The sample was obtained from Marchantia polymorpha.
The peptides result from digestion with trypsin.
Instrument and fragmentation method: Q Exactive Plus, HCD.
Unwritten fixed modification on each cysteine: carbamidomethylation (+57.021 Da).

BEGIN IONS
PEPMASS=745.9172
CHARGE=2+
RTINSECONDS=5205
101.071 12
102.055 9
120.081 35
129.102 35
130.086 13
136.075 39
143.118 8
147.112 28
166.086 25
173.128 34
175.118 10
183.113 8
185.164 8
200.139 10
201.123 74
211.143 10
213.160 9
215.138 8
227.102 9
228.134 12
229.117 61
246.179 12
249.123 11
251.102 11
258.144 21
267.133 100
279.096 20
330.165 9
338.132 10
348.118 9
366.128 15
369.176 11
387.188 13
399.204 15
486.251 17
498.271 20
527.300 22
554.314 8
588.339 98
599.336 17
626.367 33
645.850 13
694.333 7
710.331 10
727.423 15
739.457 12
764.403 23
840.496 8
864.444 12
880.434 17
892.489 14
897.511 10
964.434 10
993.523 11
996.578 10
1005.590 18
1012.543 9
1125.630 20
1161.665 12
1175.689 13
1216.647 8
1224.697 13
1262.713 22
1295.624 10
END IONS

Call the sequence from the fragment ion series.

The precursor, m/z 745.9172 with charge state 2+, has neutral mass 1489.820 Da.

The y ladder begins at 19.018 (water plus a proton) and is read from the C-terminus:
y1 166.086: +147.068 = F
y2 267.133: +101.047 = T
y? 764.403: +497.270 = residues not identified by this step
y? 892.489: +128.086 = K
y? 1161.665: +269.176 = a gap, perhaps L/I + R
y? 1262.713: +101.048 = T
Subtracting the last y ion from MH+: 228.11 = a gap, perhaps D + L/I, or E + V

The b-ion series, read from the N-terminus, with a start of 1.007 (one proton):
b2 229.117: +228.110 = a gap, perhaps D + L/I, or E + V, or M + P
b3 330.165: +101.048 = T
b4 387.188: +57.023 = G
b5 486.251: +99.063 = V
b6 599.336: +113.085 = L/I
b? 1012.543: +413.207 = residues not identified by this step
b? 1125.630: +113.087 = L/I
b? 1224.697: +99.067 = V
MH+ - H2O - last b ion: 248.12 = a gap, perhaps F + T

Joining the ladders at b 1012.543 and y 764.403: 285.11 = residues not identified by this step

Together the steps give [228.110 Da]TGVLK[285.11 Da]LVTF, with each open stretch written as its mass. Read L as L or I.

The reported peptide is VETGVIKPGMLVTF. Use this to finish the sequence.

VE accounts for the 228.110 gap (calc. 228.111).
PGM accounts for the 285.11 gap (calc. 285.115).
The peptide's calculated mass is 1489.821 Da.

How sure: firm
Fragment assignments: 102.055 [E immonium], 120.081 [F immonium], 166.086 [y1], 185.164 [int VI-CO], 201.123 [a2], 213.160 [int VI], 229.117 [b2], 249.123 [y2-H2O], 258.144 [int TGV], 267.133 [y2], 330.165 [b3], 369.176 [b4-H2O], 387.188 [b4], 399.204 [int PGML], 486.251 [b5], 498.271 [int PGMLV], 554.314 [b11-H2O++], 599.336 [b6], 764.403 [y7], 892.489 [y8], 1012.543 [b10], 1125.630 [b11], 1161.665 [y11], 1224.697 [b12], 1262.713 [y12]